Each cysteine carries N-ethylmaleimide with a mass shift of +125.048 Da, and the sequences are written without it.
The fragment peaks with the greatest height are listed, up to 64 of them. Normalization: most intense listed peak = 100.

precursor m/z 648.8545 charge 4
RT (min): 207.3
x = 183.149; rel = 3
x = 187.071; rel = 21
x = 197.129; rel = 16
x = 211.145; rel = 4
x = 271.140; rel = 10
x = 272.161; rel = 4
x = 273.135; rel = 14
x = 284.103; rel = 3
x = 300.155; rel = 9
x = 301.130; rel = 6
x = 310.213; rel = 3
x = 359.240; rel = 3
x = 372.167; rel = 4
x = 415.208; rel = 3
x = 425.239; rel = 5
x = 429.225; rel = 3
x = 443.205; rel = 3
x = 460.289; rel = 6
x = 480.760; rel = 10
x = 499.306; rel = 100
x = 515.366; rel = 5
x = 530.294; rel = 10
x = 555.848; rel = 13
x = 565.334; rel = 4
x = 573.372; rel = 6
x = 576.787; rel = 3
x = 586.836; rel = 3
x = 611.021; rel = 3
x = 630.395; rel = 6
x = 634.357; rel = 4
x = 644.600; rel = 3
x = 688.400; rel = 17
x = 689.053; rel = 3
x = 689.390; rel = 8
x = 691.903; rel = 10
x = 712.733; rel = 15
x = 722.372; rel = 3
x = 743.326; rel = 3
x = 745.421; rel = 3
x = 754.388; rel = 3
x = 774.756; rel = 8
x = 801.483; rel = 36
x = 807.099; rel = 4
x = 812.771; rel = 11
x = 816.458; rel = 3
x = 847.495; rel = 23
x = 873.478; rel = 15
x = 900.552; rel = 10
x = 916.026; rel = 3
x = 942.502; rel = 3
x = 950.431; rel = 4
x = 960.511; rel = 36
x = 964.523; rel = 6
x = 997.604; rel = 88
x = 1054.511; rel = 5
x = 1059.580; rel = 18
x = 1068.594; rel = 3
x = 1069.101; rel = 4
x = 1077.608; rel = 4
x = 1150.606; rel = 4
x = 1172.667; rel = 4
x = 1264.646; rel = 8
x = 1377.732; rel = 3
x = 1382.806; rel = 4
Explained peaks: {"internal-LP-CO": 183.149, "internal-LP": 211.145, "b3": 271.140, "internal-NW-CO": 273.135, "internal-NW": 301.130, "internal-NWA": 372.167, "internal-ASFH": 443.205, "y9²⁺": 480.760, "y4": 515.366, "y10²⁺": 530.294, "y16³⁺": 565.334, "y11²⁺": 586.836, "y17³⁺": 611.021, "y5": 630.395, "precursor-NH3⁴⁺": 644.600, "y19³⁺": 689.053, "y13²⁺": 691.903, "y20³⁺": 712.733, "y6": 745.421, "y21³⁺": 774.756, "y22³⁺": 812.771, "y7": 816.458, "y16²⁺": 847.495, "y8": 873.478, "y17²⁺": 916.026, "y9-H2O": 942.502, "y9": 960.511, "y10": 1059.580, "y20²⁺": 1068.594, "y20²⁺+i": 1069.101, "y11": 1172.667, "y13": 1382.806}
Best hit: GVNWASFHPTLPLIVSGADDRLVK 0.99
PTMs: none
Molecular formula: C119H186N32O33
Error: +1.1 ppm
Matched intensity: 38%
Cleavages seen: 15 of 23
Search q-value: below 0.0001
Protein match: Coatomer subunit alpha (alphaCOP, Q9W0B8)
Residues: 210-233
Organism: Drosophila melanogaster
Neutral mass: 2591.389 Da
Residues whose order the peaks leave open: G1-V2, S6-F7, P9-L11, P12-L13, R21-K24
Likely also present: DALPVLDITALR (2+, m/z 648.88): b2 187.071, b3 300.155, y3 359.240, y4 460.289, y5 573.372, y6 688.400, y7 801.483, y8 900.552, y9 997.604

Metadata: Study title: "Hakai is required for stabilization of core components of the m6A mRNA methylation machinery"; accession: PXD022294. The sample is from Drosophila melanogaster. The sample: strain: S2R+; material: cells; genotype: control knockdown (lacZ dsRNA). Proteins were proteolysed with trypsin. MS instrument: Q Exactive Plus | fragmentation: HCD.